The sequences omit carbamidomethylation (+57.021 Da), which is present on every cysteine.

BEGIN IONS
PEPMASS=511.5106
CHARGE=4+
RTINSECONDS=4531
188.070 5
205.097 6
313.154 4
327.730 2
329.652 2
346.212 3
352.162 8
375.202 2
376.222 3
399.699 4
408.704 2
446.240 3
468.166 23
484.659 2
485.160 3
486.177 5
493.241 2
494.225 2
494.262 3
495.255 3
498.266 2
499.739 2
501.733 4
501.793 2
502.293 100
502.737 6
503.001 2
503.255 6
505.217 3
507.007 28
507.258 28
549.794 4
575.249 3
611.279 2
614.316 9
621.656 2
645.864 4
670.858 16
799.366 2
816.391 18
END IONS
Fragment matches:
ion	m/z
y6++	376.222
y9++ +AFE	549.794
y10++ +E	614.316
y11++ +L	670.858
b4	505.217
b6++ +PT	352.162
b7++ +L	408.704
b7-H2O++	399.699
b9-H2O++	499.739
precursor-H2O++++	507.007
precursor-NH3++++	507.258
Best candidate: M[+15.9949]RSNPTLEAFEAELKKY, 0.90
Molecular formula: C90H143N23O29S | Monoisotopic mass: 2042.0143 Da | Backbone bonds with an ion: 5 of 16 | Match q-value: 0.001 | Source protein: Dynein gamma chain, flagellar outer arm (ODA2, Q39575) | Position in protein: 1001-1017 | Taxon: Chlamydomonas reinhardtii | Precursor neutral mass: 2042.013 Da | Residues whose order the peaks leave open: M1-N4, P5-T6, A9-E11, A12-Y17

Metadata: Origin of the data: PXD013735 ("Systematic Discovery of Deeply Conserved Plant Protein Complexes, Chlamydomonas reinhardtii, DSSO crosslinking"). The material is from Chlamydomonas reinhardtii. Sample conditions: run type: fraction series; strain: UTEX 90; material: whole-cell native extract; treatment: DSSO crosslinking (0.5 mM, 1 hour); extract: size exclusion chromatography fraction of native extract; fraction: SEC fraction 6. Proteins were cut into peptides with chymotrypsin. Precursors were fragmented using CID; instrument: Orbitrap Fusion Lumos.